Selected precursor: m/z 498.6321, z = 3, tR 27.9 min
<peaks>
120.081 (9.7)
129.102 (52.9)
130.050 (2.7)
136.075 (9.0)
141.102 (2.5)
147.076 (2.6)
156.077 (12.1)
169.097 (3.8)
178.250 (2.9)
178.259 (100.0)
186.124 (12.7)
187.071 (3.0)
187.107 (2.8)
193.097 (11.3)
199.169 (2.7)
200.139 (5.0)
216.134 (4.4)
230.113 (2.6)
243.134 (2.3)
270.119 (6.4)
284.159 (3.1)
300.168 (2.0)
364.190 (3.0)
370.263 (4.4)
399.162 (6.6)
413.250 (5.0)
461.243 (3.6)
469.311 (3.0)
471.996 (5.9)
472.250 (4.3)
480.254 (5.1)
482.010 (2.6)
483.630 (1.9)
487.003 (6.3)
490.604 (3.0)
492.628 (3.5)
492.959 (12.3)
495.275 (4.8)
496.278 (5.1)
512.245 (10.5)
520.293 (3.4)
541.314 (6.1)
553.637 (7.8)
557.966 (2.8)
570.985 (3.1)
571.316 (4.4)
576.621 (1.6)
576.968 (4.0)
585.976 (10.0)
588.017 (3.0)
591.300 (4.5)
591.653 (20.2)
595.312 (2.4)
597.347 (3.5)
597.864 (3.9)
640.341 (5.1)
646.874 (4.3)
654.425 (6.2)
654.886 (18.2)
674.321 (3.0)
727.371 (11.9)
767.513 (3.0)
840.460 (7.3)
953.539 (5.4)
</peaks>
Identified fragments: 156.08: y1; 270.12: y2; 399.16: y3; 512.25: y4; 640.34: y5; 727.37: y6; 364.19: y6^2+; 840.46: y7; 953.54: y8; 597.86: y10^2+; 654.89: y11^2+; 186.12: b2; 300.17: b3; 413.25: b4; 654.43: b6; 767.51: b7; 169.10: b2-NH3; 492.63: precursor-H2O^3+; 492.96: precursor-NH3^3+; 469.31: internal NIKI
Peptide: GKNIKIISKIENH - 0.99
Modified residues: none
Calculated mass: 1492.8726 Da
Error: +1.3 ppm
Matched intensity: 29%
From protein: Pyruvate kinase PKM (PKM, P14618)
Taxon: Homo sapiens
Residues the ladder does not order: G1-K2

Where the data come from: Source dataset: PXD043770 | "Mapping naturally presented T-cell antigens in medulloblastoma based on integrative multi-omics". The sample was taken from Homo sapiens. Sample conditions: material: brain tumor tissue; clinical group: medulloblastoma; extract: HLA class II immunoprecipitation (Tü39 and L243). Protease: none. Measured on Orbitrap Fusion Lumos (HCD).